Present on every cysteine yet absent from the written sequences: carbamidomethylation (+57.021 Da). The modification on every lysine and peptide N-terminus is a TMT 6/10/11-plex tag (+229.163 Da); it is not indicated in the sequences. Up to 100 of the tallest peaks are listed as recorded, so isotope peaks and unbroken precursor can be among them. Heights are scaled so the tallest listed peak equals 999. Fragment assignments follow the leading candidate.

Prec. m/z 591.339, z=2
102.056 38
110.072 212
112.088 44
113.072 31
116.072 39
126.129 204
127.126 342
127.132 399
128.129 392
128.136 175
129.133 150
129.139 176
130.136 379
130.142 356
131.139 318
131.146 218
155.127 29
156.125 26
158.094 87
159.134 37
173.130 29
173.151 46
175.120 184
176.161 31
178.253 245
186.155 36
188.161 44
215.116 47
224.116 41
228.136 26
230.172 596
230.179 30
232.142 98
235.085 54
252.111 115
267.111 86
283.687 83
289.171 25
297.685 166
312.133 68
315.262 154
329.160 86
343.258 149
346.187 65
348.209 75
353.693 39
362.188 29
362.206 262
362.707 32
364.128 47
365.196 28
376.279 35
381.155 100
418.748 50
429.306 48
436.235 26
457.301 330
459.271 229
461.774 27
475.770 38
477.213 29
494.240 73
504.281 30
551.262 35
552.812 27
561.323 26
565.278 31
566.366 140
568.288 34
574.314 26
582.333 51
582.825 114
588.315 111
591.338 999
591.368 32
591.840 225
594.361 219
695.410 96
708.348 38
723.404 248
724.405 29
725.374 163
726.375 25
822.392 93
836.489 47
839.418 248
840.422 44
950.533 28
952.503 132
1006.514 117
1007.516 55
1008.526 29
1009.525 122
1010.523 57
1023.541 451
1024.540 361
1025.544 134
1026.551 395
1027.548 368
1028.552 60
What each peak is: 591.338: p^2, 230.172: whole tag, 127.132: reporter ion, 128.129: reporter ion, 130.136: reporter ion, 130.142: reporter ion, 127.126: reporter ion, 457.301: b2, 131.139: reporter ion, 362.206: b4^2, 839.418: y7, 723.404: b4, 459.271: y4, 591.840: p^2 M+1, 594.361: b3, 131.146: reporter ion, 110.072: H immonium, 126.129: reporter ion, 175.120: y1, 129.139: reporter ion, 128.136: reporter ion, 725.374: y6, 315.262: a1, 129.133: reporter ion, 343.258: b1, 566.366: a3, 252.111: NH internal, 582.825: p-NH3^2, 588.315: y5, 381.155: NHE internal, 232.142: y2, 695.410: a4, 822.392: y7-NH3, 158.094: y1-NH3, 329.160: y3-NH3, 267.111: HE internal, 494.240: NHEL internal, 346.187: y3, 582.333: p-H2O^2, 418.748: b5^2, 429.306: a2, 836.489: b5, 215.116: y2-NH3, 112.088: R-NH3 immonium, 840.422: y7 M+1, 224.116: NH-CO internal, 353.693: b4-NH3^2, 102.056: E immonium, 475.770: b6^2, 708.348: y6-NH3, 362.707: b4^2 M+1, 504.281: b7^2, 724.405: b4 M+1, 950.533: b6, 228.136: LN internal, 726.375: y6 M+1
Hits: {"LNHELNGR": 0.99}
PTMs: only the fixed ones
Explained intensity: 71%
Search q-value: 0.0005
Protein match: DUF3893 domain-containing protein (Dhaf_0647, B8FVS6)
Organism: Desulfitobacterium hafniense
Neutral mass: 1180.663 Da

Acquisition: Source organism: Desulfitobacterium hafniense DCB-2. Proteolytic enzyme: trypsin. Instrument: Orbitrap Fusion Lumos (fragmentation by HCD).